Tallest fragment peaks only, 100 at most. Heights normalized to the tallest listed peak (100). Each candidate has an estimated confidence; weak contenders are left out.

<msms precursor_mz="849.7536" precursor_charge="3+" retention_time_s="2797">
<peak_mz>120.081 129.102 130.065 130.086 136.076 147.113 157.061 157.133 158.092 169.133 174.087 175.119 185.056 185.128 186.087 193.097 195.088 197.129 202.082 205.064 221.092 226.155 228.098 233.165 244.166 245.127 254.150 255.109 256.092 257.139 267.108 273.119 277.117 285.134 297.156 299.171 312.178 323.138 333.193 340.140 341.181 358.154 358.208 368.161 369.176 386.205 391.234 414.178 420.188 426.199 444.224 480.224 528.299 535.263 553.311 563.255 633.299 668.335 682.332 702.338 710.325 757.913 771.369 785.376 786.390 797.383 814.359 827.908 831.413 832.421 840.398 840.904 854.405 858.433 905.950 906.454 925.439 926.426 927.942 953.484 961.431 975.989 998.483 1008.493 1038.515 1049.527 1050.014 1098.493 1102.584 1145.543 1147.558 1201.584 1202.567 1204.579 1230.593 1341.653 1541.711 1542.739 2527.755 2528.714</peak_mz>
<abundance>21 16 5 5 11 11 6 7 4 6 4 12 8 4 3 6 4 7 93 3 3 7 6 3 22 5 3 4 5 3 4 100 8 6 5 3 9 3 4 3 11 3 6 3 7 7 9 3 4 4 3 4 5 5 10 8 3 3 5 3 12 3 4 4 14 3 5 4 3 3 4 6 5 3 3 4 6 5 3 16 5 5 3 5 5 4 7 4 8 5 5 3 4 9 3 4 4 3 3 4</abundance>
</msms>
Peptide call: SNAIFGM(ox)GVLAEHGGHPAQEHFPK
Estimated probability: 99%
Modifications: oxidation on M7; Calculated monoisotopic mass: 2546.2125 Da; Intensity explained: 62%; Backbone bonds with an ion: 15 of 23; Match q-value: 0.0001; Species: Homo sapiens; Measured neutral mass: 2546.239 Da; Order not shown by the fragments: F5-M7, G8-V9, A11-E12, G15-H16, P17-E20
Fragment assignments: 147.113 [y1 +K] | 244.166 [y2 +P] | 391.234 [y3 +F] | 528.299 [y4 +H] | 953.484 [y8] | 1147.558 [y10 +GH] | 1204.579 [y11 +G] | 1341.653 [y12 +H] | 1541.711 [y14 +AE] | 771.369 [y14(2+)] | 827.908 [y15(2+) +L] | 905.950 [y17(2+) +GV] | 1230.593 [y23(2+)] | 202.082 [b2 +SN] | 273.119 [b3 +A] | 386.205 [b4 +I] | 129.102 [y1-H2O] | 130.086 [y1-NH3] | 226.155 [y2-H2O] | 185.056 [b2-NH3] | 255.109 [b3-H2O] | 256.092 [b3-NH3] | 369.176 [b4-NH3] | 174.087 [a2] | 245.127 [a3] | 358.208 [a4] | 157.133 [internal-AI-CO] | 158.092 [internal-NA-CO] | 185.128 [internal-AI] | 186.087 [internal-NA] | 195.088 [internal-HG] | 205.064 [internal-GM(ox)] | 257.139 [internal-HF-CO] | 267.108 [internal-EH] | 285.134 [internal-HF] | 297.156 [internal-PAQ] | 299.171 [internal-NAI] | 414.178 [internal-EHF] | 426.199 [internal-PAQE] | 563.255 [internal-PAQEH] | 710.325 [internal-PAQEHF] | 120.081 [immonium F] | 906.454 [y17(2+)+i]

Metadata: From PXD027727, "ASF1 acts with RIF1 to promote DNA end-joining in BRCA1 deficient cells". Species: Homo sapiens. Conditions of this sample: strain: HEK293T; material: cells; genotype: overexpression of SFB-tagged ASF1B; treatment: bait: SFB-ASF1B; extract: tandem affinity purification. Enzyme used for proteolysis: trypsin. Instrument = Q Exactive HF; fragmentation = HCD.